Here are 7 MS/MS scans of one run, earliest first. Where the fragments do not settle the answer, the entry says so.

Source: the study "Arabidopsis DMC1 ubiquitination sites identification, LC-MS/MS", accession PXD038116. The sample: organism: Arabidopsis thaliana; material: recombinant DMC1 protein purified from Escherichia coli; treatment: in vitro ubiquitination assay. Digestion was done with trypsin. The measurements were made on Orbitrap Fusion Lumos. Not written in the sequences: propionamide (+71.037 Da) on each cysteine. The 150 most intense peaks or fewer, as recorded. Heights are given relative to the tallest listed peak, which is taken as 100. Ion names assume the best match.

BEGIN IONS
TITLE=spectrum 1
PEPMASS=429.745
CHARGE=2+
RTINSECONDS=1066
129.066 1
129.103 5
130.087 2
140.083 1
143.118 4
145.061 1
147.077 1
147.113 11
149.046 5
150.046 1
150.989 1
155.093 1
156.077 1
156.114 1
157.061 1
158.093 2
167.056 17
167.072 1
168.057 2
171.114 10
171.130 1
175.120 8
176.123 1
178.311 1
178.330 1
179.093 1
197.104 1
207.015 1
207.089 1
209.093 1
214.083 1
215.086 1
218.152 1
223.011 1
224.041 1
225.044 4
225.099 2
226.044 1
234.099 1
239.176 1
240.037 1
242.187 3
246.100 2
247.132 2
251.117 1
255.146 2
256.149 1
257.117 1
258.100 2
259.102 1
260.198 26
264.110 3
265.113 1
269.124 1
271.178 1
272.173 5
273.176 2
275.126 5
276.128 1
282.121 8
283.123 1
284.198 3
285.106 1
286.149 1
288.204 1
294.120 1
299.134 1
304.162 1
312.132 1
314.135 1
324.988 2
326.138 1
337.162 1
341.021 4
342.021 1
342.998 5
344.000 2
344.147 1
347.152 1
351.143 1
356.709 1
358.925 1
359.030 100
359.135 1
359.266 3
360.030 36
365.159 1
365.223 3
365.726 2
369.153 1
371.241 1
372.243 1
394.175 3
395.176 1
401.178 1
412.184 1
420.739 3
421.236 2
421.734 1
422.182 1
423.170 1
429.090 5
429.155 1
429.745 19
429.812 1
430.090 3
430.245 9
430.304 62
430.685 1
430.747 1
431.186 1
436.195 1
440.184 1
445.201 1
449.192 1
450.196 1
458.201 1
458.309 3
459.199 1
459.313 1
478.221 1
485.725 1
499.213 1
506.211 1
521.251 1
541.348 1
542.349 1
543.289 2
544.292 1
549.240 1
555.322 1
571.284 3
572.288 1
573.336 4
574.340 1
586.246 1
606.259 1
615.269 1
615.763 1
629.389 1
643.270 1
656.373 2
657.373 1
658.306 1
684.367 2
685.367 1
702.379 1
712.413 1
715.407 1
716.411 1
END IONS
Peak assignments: 175.12 y1 +R | 288.20 y2 +L | 458.31 y4 +GI | 573.34 y5 +D | 365.22 y6^2 +R | 286.15 b2 +ER | 401.18 b3 +D | 458.20 b4 +G | 571.28 b5 +I | 684.37 b6 +L | 158.09 y1-17 | 271.18 y2-17 | 555.32 y5-18 | 712.41 y6-17 | 356.71 y6-17^2 | 269.12 b2-17 | 543.29 a5 | 656.37 a6 | 420.74 precursor-18^2 | 429.75 precursor^2 | 176.12 y1 13C | 365.73 y6^2 13C | 430.25 precursor^2 13C | 430.75 precursor^2 13C2 | 459.31 y4 13C | 544.29 a5 13C | 572.29 b5 13C | 574.34 y5 13C | 657.37 a6 13C | 685.37 b6 13C
Best candidate: ERDGILR (90%)
Modifications: none | Explained intensity: 16% | Backbone bonds with an ion: 6 of 6

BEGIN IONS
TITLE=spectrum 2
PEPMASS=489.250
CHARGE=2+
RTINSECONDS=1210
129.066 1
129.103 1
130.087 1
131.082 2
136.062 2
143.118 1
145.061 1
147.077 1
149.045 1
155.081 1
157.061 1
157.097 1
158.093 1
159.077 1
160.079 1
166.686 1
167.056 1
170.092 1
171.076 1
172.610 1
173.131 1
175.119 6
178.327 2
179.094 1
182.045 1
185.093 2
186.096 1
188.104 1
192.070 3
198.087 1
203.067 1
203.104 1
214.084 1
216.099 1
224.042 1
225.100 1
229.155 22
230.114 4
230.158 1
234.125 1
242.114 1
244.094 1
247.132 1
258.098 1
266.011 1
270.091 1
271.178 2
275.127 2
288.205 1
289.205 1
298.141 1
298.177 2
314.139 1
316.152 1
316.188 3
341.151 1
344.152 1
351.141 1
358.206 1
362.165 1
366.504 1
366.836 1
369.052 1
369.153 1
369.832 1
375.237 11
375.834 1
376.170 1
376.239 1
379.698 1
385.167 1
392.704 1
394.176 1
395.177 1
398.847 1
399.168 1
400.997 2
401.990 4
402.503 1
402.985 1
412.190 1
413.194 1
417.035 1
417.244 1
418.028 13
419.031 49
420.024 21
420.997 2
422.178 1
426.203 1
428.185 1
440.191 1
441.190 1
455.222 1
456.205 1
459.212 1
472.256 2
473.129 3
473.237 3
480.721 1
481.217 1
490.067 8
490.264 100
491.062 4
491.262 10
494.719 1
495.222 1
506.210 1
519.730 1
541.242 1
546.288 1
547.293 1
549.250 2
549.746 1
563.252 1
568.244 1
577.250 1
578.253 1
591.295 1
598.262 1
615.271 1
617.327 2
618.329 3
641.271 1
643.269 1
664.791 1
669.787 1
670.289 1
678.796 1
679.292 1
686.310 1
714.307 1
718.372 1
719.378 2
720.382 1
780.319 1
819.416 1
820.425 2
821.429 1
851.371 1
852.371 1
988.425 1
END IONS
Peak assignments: 175.12 y1 +R | 288.21 y2 +L | 417.24 y3 +E | 546.29 y4 +E | 617.33 y5 +A | 718.37 y6 +T | 819.42 y7 +T | 159.08 b2 +SA | 158.09 y1-17 | 271.18 y2-17 | 242.11 b3-18 | 131.08 a2 | 289.21 y2 13C
Best candidate: SATTAEELR (90%)
Modifications: none | Explained intensity: 5% | Backbone bonds with an ion: 7 of 8

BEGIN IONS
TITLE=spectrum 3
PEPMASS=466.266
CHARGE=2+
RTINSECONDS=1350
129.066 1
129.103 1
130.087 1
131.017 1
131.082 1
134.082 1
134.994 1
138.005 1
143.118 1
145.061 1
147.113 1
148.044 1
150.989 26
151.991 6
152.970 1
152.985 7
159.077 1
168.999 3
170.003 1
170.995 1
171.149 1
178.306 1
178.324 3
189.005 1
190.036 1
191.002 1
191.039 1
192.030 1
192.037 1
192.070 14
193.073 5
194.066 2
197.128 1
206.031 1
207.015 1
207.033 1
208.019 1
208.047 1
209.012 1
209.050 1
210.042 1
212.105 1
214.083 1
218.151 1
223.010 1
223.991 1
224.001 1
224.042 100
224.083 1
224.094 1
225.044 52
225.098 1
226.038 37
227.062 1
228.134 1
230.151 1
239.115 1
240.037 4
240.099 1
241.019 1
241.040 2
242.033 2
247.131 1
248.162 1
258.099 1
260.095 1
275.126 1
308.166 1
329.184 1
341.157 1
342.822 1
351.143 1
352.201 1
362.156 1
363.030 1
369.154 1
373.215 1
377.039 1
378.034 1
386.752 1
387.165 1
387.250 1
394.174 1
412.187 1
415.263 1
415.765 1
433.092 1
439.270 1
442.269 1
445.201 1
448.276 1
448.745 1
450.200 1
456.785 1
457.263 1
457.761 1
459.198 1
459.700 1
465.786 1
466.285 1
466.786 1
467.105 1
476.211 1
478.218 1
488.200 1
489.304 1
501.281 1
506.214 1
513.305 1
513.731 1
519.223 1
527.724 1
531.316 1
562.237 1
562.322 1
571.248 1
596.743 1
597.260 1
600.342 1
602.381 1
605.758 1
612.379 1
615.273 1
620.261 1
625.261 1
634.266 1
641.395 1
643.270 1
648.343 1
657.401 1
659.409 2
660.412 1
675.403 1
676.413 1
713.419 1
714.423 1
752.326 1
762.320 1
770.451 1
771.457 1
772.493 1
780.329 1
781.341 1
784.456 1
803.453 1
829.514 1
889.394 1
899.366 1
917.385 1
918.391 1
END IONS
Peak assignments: 147.11 y1 +K | 248.16 y2 +T | 448.28 y4 +SL | 562.32 y5 +N | 675.40 y6 +L | 803.45 y7 +Q | 129.10 y1-18 | 130.09 y1-17 | 230.15 y2-18 | 657.40 y6-18 | 239.12 b2-18 | 240.10 b2-17 | 352.20 b3-18 | 457.26 precursor-18^2 | 457.76 precursor-18^2 13C
Best candidate: QQLNSLTK (60%)

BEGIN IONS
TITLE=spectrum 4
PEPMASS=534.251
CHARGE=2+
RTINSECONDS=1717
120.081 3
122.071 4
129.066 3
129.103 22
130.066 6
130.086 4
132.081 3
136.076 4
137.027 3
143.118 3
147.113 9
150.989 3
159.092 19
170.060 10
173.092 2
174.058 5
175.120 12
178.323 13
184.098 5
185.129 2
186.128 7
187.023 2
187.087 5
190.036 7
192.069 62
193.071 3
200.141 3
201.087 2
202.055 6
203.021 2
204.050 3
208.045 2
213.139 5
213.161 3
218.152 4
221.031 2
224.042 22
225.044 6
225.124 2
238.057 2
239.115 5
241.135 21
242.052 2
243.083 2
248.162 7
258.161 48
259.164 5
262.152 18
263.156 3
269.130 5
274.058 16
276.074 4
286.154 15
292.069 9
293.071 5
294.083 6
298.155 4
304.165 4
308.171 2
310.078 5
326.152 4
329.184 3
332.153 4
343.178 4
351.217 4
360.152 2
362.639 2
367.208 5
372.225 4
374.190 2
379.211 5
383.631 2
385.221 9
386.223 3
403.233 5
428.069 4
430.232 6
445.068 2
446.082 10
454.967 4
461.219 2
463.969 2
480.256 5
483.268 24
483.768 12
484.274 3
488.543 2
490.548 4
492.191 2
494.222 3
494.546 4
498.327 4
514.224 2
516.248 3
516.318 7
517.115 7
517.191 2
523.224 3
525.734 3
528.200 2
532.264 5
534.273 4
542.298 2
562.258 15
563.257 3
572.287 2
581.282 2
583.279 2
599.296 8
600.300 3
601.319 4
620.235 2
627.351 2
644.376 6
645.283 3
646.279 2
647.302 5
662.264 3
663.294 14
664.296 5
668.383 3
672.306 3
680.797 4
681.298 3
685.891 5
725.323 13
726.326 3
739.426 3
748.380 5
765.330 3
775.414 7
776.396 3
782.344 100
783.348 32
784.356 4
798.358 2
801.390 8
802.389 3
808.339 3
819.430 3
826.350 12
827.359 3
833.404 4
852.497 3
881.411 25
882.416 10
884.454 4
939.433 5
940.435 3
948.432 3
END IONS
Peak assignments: 175.12 y1 +R | 262.15 y2 +S | 562.26 y5 +GQD | 725.32 y6 +Y | 782.34 y7 +G | 881.41 y8 +V | 286.15 b2 +WV | 343.18 b3 +G | 360.15 y3-17 | 258.16 a2 | 525.73 precursor-17^2 | 136.08 immonium Y | 159.09 immonium W | 259.16 a2 13C | 263.16 y2 13C | 563.26 y5 13C | 726.33 y6 13C | 783.35 y7 13C | 784.36 y7 13C2 | 882.42 y8 13C
Best candidate: WVGYGQDSR (99%)
Modifications: none | Explained intensity: 33% | Backbone bonds with an ion: 6 of 8

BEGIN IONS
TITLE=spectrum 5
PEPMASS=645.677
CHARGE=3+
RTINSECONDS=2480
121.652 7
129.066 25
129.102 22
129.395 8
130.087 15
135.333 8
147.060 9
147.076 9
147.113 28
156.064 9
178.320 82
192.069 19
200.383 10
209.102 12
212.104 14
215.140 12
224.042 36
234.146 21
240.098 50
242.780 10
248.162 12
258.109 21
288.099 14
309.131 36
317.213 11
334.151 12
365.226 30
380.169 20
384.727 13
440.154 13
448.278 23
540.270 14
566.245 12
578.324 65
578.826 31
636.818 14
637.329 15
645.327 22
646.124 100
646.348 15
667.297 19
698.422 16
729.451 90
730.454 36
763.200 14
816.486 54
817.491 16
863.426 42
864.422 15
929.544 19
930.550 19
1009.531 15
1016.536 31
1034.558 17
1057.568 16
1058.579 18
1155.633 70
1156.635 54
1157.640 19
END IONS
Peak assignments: 147.11 y1 +K | 929.54 y8 | 1058.58 y9 +E | 1155.63 y10 +P | 578.32 y10^2 | 309.13 b3 +GNH | 380.17 b4 +A | 566.25 b5 +W | 667.30 b6 +T | 334.15 b6^2 | 129.10 y1-18 | 130.09 y1-17 | 578.83 y10^2 13C | 930.55 y8 13C | 1156.64 y10 13C | 1157.64 y10 13C2
Best candidate: GNHAWTLPEESSRPIIK (99%)
Modifications: none | Explained intensity: 31% | Backbone bonds with an ion: 8 of 16

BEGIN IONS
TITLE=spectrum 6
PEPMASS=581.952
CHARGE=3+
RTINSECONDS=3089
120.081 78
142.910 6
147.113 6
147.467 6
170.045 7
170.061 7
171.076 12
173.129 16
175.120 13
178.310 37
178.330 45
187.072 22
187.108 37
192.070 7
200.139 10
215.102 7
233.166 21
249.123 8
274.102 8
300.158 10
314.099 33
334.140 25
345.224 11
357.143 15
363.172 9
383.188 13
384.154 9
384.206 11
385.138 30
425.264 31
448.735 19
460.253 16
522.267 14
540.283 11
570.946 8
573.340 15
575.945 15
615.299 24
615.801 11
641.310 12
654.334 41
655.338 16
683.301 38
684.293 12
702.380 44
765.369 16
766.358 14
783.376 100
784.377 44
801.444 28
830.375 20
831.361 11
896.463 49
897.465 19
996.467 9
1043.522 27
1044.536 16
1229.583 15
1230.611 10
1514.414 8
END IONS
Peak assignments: 175.12 y1 +R | 425.26 y3 +HL | 540.28 y4 +D | 654.33 y5 +N | 783.38 y6 +E | 896.46 y7 +I | 448.74 y7^2 | 1043.52 y8 +F | 522.27 y8^2 | 1229.58 y10 +GE | 615.30 y10^2 | 765.37 y6-18 | 766.36 y6-17 | 383.19 y6-18^2 | 314.10 b3-17 | 384.15 b4-18 | 385.14 b4-17 | 683.30 b7-18 | 684.29 b7-17 | 830.38 b8-18 | 831.36 b8-17 | 575.95 precursor-18^3 | 187.07 internal DA | 274.10 internal SDA | 300.16 internal DAL | 334.14 internal GEF | 120.08 immonium F | 615.80 y10^2 13C | 655.34 y5 13C | 784.38 y6 13C | 897.47 y7 13C
Best candidate: QSDALGEFIENDHLR (99%)
Modifications: none | Explained intensity: 64% | Backbone bonds with an ion: 8 of 14

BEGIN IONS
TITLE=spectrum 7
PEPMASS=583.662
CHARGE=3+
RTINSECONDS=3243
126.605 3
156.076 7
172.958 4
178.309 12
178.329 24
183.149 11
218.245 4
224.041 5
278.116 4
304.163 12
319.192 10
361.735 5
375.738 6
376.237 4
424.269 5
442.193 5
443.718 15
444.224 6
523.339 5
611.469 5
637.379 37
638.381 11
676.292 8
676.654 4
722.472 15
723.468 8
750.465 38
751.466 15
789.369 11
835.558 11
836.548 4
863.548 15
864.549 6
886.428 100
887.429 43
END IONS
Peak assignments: 304.16 y2 +ER | 676.29 y5 +EQD | 789.37 y6 +L | 886.43 y7 +P | 443.72 y7^2 | 424.27 b4 | 523.34 b5 +V | 637.38 b6 +N | 319.19 b6^2 | 750.47 b7 +L | 375.74 b7^2 | 863.55 b8 +L | 722.47 a7 | 835.56 a8 | 376.24 b7^2 13C | 444.22 y7^2 13C | 638.38 b6 13C | 751.47 b7 13C | 864.55 b8 13C | 887.43 y7 13C
Best candidate: GRPIVNLLPLEQDER (99%)
Modifications: none | Explained intensity: 78% | Backbone bonds with an ion: 8 of 14